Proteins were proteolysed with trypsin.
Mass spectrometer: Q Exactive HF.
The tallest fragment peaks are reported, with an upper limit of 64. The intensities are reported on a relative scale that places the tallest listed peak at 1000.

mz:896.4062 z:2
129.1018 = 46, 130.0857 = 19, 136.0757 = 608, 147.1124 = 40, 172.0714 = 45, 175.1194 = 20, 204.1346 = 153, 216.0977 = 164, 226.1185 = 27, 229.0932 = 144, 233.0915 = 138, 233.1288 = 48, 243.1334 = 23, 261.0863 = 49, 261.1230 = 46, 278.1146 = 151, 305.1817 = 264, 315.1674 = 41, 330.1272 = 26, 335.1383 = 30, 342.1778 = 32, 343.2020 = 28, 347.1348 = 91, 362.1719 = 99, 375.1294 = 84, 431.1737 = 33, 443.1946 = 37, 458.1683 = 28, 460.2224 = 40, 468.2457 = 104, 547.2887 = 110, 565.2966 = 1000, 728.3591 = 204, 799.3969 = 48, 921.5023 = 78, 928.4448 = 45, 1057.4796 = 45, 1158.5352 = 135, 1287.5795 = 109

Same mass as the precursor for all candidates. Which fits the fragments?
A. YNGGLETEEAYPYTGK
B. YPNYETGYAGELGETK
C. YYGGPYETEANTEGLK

Candidate A.

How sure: 0.99
Interpreted peaks: 129.1018 [y1-H2O], 130.0857 [y1-NH3], 136.0757 [imm. Y], 147.1124 [y1], 172.0714 [int. NG], 204.1346 [y2], 229.0932 [int. NGG], 233.1288 [int. YP-CO], 243.1334 [int. LE], 261.0863 [b2-NH3], 261.1230 [int. YP], 278.1146 [b2], 305.1817 [y3], 330.1272 [int. EEA], 335.1383 [b3], 342.1778 [int. NGGL], 362.1719 [int. PYT], 375.1294 [b4-NH3], 468.2457 [y4], 547.2887 [y5-H2O], 565.2966 [y5], 728.3591 [y6], 799.3969 [y7], 928.4448 [y8], 1057.4796 [y9], 1158.5352 [y10], 1287.5795 [y11]